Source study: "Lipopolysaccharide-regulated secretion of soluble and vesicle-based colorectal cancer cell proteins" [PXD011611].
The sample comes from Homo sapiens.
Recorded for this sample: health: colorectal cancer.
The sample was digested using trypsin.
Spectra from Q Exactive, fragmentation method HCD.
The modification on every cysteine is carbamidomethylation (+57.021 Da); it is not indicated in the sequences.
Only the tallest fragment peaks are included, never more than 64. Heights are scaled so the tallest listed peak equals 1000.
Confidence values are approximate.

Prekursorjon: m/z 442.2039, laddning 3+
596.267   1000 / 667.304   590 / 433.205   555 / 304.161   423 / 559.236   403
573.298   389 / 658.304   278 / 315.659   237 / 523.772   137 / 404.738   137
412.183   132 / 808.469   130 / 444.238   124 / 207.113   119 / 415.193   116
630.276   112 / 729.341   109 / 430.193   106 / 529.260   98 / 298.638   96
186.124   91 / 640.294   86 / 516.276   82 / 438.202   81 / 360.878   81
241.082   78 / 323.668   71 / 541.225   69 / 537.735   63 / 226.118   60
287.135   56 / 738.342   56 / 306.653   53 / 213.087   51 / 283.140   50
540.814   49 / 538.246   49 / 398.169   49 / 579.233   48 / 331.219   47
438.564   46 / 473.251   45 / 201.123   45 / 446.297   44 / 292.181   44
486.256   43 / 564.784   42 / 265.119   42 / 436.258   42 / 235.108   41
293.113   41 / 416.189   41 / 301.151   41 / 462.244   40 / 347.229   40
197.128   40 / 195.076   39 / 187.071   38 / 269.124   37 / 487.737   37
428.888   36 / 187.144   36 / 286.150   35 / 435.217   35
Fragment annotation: y2 = 304.161; y3 = 433.205; y4 = 596.267; y4(2+) = 298.638; y5 = 667.304; b3 = 301.151; b4 = 430.193; b5 = 559.236; b6 = 658.304; b7 = 729.341; y2-H2O = 286.150; y2-NH3 = 287.135; y3-H2O = 415.193; b3-H2O = 283.140; b4-H2O = 412.183; b5-H2O = 541.225; b6-H2O = 640.294; internal-AY-CO = 207.113; internal-AY = 235.108; internal-YE-CO = 265.119; internal-YE = 293.113; internal-KEEV = 486.256
Top hit: GDKEEVAYEER (confidence 99%)
Modified residues: none | Monoisotopic mass: 1323.5943 Da | Intensity explained: 59% | Bonds covered: 7 of 10 | Taxon: Homo sapiens | Measured neutral mass: 1323.590 Da | Order not shown by the fragments: G1-K3, E10-R11